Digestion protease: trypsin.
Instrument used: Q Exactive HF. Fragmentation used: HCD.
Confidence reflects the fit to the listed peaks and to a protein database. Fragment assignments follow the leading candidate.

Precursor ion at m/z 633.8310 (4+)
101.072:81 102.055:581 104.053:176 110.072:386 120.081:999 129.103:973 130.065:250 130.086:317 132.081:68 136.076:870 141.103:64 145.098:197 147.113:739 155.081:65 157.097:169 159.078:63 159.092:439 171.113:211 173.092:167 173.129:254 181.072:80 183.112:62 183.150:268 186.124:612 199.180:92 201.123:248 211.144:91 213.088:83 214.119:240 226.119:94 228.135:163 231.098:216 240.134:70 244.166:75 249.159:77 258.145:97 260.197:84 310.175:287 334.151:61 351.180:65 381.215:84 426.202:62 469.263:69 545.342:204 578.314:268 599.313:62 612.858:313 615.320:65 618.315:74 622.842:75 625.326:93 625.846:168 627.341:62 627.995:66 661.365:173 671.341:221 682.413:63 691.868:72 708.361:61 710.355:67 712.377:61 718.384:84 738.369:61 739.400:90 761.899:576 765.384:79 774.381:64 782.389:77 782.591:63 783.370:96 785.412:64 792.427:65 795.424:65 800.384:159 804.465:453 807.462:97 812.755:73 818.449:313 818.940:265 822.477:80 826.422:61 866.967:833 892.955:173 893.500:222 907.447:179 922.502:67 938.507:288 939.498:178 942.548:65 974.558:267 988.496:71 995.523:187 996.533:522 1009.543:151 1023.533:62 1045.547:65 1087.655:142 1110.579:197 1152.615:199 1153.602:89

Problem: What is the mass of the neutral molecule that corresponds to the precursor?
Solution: Computed: 2531.295 Da. Method: (m/z − 1.00728) × 4.

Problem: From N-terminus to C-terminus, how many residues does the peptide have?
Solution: 22 residues.

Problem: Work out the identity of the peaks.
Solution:
y1 147.11
y2 310.18
y3 381.22
y11 2+ 661.37
y12 2+ 718.38
y13 2+ 761.90
y14 2+ 818.45
y15 2+ 866.97
y15 3+ 578.31
y17 2+ 988.50
b2 214.12
b6 671.34
b7 800.38
y1-H2O 129.10
y1-NH3 130.09
b4-H2O 426.20
a2 186.12
int. SVA-H2O 240.13
int. SVA 258.15
E immonium 102.06
Y immonium 136.08

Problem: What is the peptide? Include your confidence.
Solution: NVTELNEPLSNEERNLLSVAYK
ID confidence: near certain
Other contenders: none

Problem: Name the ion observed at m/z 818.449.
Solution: The ion y14 2+ accounts for m/z 818.449: the last 14 residues (LSNEERNLLSVAYK), charge 2+.